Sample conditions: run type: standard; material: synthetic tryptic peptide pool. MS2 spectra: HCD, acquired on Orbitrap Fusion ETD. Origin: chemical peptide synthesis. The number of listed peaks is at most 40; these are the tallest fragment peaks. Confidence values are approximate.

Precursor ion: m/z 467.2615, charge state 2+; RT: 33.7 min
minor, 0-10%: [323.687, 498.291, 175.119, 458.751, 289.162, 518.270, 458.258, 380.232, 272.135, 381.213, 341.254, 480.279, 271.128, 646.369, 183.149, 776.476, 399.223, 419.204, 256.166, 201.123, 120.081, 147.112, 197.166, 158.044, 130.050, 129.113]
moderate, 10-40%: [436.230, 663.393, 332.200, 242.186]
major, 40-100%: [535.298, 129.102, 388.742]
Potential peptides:
- [Acetyl]-DIKVFNR, probability 0.90
Formula: C42H68N12O12
Mass error: +0.5 ppm
Explained intensity: 81%
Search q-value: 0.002
Measured neutral mass: 932.508 Da
Identified fragments: 535.298 = y4, 388.742 = y6++, 436.230 = y3, 663.393 = y5, 332.200 = y5++, 242.186 = IK internal, 323.687 = y5-NH3++, 498.291 = b4, 175.119 = y1, 458.751 = parent-NH3++, 289.162 = y2, 518.270 = y4-NH3, 458.258 = parent-H2O++, 380.232 = y6-NH3++, 272.135 = y2-NH3, 381.213 = b3-H2O, 341.254 = IKV internal, 480.279 = b4-H2O, 271.128 = b2, 646.369 = y5-NH3, 776.476 = y6, 399.223 = b3, 419.204 = y3-NH3, 120.081 = immonium F, 158.044 = b1, 130.050 = a1, 129.113 = immonium R